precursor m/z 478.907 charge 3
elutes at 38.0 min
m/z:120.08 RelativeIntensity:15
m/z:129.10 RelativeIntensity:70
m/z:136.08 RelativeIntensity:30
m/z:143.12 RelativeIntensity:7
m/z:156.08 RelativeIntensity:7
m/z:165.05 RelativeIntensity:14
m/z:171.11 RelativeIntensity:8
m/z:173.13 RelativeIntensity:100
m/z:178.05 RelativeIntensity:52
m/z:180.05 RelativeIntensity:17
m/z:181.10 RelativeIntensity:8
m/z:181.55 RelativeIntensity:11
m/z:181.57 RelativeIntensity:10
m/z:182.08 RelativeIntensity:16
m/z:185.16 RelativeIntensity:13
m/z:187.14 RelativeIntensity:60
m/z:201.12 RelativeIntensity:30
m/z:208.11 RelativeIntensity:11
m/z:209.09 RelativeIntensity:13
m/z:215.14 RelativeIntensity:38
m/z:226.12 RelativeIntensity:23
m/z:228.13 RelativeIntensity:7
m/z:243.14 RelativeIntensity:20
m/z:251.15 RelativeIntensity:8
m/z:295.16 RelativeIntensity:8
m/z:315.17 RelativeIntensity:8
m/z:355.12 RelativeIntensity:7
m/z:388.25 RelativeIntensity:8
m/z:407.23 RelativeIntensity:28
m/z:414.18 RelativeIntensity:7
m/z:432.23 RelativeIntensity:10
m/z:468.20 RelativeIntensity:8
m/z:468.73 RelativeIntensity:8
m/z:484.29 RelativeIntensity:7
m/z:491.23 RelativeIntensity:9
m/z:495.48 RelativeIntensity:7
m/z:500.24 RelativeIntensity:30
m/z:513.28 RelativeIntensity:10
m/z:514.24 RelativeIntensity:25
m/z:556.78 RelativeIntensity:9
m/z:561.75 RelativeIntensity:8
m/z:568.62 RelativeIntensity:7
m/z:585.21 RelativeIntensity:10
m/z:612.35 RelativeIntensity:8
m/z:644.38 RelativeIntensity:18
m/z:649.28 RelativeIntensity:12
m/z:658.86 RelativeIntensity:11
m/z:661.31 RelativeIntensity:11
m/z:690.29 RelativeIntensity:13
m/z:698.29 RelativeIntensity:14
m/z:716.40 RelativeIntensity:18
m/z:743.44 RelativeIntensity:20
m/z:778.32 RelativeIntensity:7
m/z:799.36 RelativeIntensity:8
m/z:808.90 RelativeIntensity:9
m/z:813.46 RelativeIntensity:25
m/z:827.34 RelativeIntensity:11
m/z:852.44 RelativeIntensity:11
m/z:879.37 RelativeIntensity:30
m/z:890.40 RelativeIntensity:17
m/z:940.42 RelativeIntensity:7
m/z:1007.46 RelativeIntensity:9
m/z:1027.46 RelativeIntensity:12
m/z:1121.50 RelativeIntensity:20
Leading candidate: ISINKTEGC[Carbamidomethyl]HIY
Confidence: 0.99
Other candidates: n/a
Theoretical neutral mass: 1433.6973 Da
Explained intensity: 28%
Bond coverage: 10 of 11
From protein: Adenylyl cyclase-associated protein 2 (CAP2, P40123)
Protein positions: 411-422
Organism: Homo sapiens
Specificity: one end was not made by the enzyme
Residues whose order the peaks leave open: G8-C9
Annotation: 136.08 [Imm-Y], 173.13 [a2], 182.08 [y1], 201.12 [b2], 295.16 [y2], 315.17 [int(SIN)], 355.12 [int(GC[Carbamidomethyl]H)], 432.23 [y3], 468.20 [int(GC[Carbamidomethyl]HI)], 649.28 [y5], 661.31 [y11++], 778.32 [y6], 879.37 [y7], 1007.46 [y8], 1121.50 [y9]

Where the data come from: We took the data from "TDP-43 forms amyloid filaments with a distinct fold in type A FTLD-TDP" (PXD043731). This sample is of Homo sapiens origin. The proteins underwent chymotrypsin digestion. These are HCD spectra acquired on Orbitrap Eclipse.